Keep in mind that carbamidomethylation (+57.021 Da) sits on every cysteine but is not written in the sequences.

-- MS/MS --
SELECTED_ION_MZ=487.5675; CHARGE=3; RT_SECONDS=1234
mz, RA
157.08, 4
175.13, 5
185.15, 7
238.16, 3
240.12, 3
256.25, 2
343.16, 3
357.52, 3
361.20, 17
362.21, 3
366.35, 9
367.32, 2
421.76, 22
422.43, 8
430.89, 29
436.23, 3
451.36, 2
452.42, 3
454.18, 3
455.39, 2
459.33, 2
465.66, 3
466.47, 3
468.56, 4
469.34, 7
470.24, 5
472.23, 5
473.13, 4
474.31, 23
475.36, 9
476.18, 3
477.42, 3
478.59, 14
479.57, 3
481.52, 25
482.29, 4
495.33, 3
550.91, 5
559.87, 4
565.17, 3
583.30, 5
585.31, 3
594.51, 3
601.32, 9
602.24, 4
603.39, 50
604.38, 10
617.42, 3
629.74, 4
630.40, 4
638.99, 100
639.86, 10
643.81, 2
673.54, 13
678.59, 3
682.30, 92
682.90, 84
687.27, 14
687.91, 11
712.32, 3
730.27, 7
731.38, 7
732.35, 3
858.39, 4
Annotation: 175.13 [y1]; 361.20 [y3]; 474.31 [y4]; 366.35 [y6++]; 430.89 [y7++]; 495.33 [y8++]; 559.87 [y9++]; 638.99 [y11++]; 682.30 [y12++]; 185.15 [b2]; 256.25 [b3]; 472.23 [b5]; 601.32 [b6]; 730.27 [b7]; 858.39 [b8]; 643.81 [b12++]; 585.31 [y5-H2O]; 673.54 [y12-H2O++]; 454.18 [b5-H2O]; 583.30 [b6-H2O]; 712.32 [b7-H2O]; 603.39 [y5 or y10++]; 481.52 [p-H2O+++]; 362.21 [y3 13C]; 475.36 [y4 13C]; 602.24 [b6 13C]
Proposed peptide: PSASEEEKELGER
Posterior probability: 99%
Runners-up: none in contention
Mods: none | Elemental formula: C59H97N17O26 | Precursor error: +1.1 ppm | Share of listed intensity explained: 61% | Bonds covered: 11 of 12 | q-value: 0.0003 | Measured neutral mass: 1459.681 Da | Order taken from the database: G11-E12

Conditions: Conditions of this sample: run type: standard; material: synthetic tryptic peptide pool. MS instrument: Orbitrap Fusion ETD | fragmentation: CID. Expect fragment mass errors of up to 0.5 m/z. Sample: chemically synthesised peptides.